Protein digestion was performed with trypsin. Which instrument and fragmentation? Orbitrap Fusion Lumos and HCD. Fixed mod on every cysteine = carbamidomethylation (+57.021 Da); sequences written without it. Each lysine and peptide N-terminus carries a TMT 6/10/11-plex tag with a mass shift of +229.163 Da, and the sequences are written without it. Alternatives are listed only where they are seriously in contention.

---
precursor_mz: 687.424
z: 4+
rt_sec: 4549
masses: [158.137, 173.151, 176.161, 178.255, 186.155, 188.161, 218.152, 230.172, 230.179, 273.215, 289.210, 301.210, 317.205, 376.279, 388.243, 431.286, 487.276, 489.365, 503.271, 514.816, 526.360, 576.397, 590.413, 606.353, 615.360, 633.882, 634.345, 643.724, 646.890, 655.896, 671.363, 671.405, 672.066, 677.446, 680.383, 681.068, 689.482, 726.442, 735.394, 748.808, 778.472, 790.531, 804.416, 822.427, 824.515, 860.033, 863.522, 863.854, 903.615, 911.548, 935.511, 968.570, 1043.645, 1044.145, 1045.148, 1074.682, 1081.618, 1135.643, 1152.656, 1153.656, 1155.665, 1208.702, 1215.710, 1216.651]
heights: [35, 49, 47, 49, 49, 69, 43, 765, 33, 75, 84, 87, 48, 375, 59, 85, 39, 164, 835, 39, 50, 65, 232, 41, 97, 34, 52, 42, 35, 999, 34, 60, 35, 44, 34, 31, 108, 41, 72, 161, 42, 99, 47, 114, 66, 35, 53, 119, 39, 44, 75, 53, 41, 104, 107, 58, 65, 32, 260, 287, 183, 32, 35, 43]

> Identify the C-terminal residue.
Lysine, i.e. K.

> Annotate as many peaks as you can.
376.28: y1, 489.37: y2, 590.41: y3, 689.48: y4, 790.53: y5, 903.62: y6, 1074.68: y8, 824.52: y11²⁺, 860.03: y12²⁺, 748.81: y15³⁺, 301.21: b1, 388.24: b2, 503.27: b3, 671.36: b5, 514.82: b6²⁺, 615.36: b12³⁺, 273.22: a1, 526.36: int. PAK, 726.44: int. PAKAE, 230.17: cleaved tag

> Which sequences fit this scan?
ASDPAKAESKGNLTVTIK (near certain)

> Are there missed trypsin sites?
The chain stayed uncut after K6 and K10, which makes 2.

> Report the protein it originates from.
Putative cell wall binding repeat 2-containing protein (Dhaf_4483, B8FWI6), residues 972 to 989.